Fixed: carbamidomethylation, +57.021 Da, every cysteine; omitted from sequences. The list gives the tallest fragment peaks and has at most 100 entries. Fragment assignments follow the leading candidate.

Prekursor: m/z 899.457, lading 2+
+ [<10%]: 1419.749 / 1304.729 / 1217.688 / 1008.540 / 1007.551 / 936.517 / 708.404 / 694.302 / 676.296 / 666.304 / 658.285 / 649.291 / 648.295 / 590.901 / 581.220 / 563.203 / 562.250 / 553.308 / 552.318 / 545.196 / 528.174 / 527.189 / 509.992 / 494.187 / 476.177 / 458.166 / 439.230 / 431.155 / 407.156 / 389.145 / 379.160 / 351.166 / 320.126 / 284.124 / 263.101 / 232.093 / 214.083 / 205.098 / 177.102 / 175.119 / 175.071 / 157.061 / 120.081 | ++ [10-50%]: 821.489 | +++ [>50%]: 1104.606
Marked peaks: 175.119 [y1 +R] | 439.230 [y3 +YT] | 552.318 [y4 +I] | 708.404 [y6 +GV] | 821.489 [y7 +L] | 936.517 [y8 +D] | 1007.551 [y9 +A] | 1104.606 [y10 +P] | 1217.688 [y11 +I] | 1304.729 [y12 +S] | 1419.749 [y13 +D] | 175.071 [b2 +SS] | 232.093 [b3 +G] | 379.160 [b4 +F] | 494.187 [b5 +D] | 581.220 [b6 +S] | 694.302 [b7 +I] | 157.061 [b2-H2O] | 214.083 [b3-H2O] | 476.177 [b5-H2O] | 676.296 [b7-H2O] | 351.166 [a4] | 177.102 [GF-CO internal] | 205.098 [GF internal] | 263.101 [FD internal] | 284.124 [PAD internal] | 320.126 [GFD internal] | 407.156 [SGFD internal] | 120.081 [imm. F]
Candidates:
- SSGFDSIPADLGVIYTR, probability 99%
Chemical formula: C80H124N20O27; Calculated mass: 1796.8945 Da; Bonds covered: 13 of 16; Protein match: Saccharopine dehydrogenase-like oxidoreductase (SCCPDH, Q8NBX0); Location: 151-167; Species: Homo sapiens; Order not shown by the fragments: G12-V13, Y15-T16

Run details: Sample from Homo sapiens. The peptide ions were fragmented by HCD.